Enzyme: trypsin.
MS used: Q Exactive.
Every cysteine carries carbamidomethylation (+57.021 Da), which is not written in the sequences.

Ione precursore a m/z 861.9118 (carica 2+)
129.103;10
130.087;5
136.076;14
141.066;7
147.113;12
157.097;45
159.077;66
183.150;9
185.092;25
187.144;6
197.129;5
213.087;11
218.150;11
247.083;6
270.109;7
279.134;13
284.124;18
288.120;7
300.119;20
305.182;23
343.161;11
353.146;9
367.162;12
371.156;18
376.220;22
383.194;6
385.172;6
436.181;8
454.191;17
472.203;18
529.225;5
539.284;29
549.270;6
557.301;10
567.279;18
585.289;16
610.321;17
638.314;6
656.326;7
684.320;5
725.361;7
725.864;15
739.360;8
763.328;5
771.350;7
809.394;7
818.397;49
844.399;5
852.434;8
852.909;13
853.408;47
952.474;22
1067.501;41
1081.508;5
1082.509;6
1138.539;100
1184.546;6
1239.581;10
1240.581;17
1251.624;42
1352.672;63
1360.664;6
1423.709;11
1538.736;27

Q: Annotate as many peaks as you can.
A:
129.103	y(1)-H2O
130.087	y(1)-NH3
136.076	Imm-Y
141.066	internal AS-H2O
147.113	y(1)
157.097	a(2)
159.077	internal AS
185.092	b(2)
213.087	internal PN(+0.98)
218.150	y(2)
270.109	internal N(+0.98)AT-H2O
284.124	internal PN(+0.98)A
288.120	internal N(+0.98)AT
300.119	b(3)
305.182	y(3)
343.161	a(4)
353.146	b(4)-H2O
371.156	b(4)
376.220	y(4)
385.172	internal PN(+0.98)AT
454.191	b(5)-H2O
472.203	b(5)
539.284	y(5)
557.301	a(6)
567.279	b(6)-H2O
585.289	b(6)
610.321	y(6)
638.314	b(7)-H2O
656.326	b(7)
739.360	y(7)
771.350	b(8)
809.394	y(16)-H2O^2+
818.397	y(16)^2+
852.909	prec-H2O^2+
853.408	y(8)
952.474	y(9)
1067.501	y(10)
1138.539	y(11)
1184.546	b(12)
1251.624	y(12)
1352.672	y(13)
1423.709	y(14)
1538.736	y(15)

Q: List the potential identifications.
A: SPN(+0.98)ATIADVNEAYASAK
Probability correct: 0.99